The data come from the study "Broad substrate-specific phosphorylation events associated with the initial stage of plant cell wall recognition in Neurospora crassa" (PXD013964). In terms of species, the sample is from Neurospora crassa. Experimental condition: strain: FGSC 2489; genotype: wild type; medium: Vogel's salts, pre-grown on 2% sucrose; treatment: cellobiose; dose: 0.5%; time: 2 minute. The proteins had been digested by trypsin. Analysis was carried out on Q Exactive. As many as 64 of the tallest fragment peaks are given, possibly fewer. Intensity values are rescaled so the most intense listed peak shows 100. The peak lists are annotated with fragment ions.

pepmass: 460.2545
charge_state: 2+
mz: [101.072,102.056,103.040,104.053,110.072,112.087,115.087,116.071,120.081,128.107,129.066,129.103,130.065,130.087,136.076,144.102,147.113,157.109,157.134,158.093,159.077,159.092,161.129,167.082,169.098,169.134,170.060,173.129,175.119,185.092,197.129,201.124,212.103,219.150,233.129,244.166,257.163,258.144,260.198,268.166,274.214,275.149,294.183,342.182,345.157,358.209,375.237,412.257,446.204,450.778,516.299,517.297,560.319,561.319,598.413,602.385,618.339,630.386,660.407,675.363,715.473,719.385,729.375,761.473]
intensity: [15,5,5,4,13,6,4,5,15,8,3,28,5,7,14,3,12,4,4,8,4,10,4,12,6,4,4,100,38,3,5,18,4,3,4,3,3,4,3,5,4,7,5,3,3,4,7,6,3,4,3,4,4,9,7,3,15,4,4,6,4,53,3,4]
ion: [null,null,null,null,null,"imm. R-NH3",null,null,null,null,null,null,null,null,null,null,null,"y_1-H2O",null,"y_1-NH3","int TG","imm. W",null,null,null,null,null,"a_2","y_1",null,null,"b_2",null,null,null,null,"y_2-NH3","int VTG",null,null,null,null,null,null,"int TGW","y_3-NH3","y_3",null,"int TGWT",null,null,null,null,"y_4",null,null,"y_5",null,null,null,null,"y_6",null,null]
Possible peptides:
* TVTGWTVR - 0.99
PTMs: none; Backbone bonds with an ion: 5 of 7; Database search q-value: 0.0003; Organism: Neurospora crassa; Measured neutral mass: 918.494 Da; Residues the ladder does not order: T1-V2, T6-V7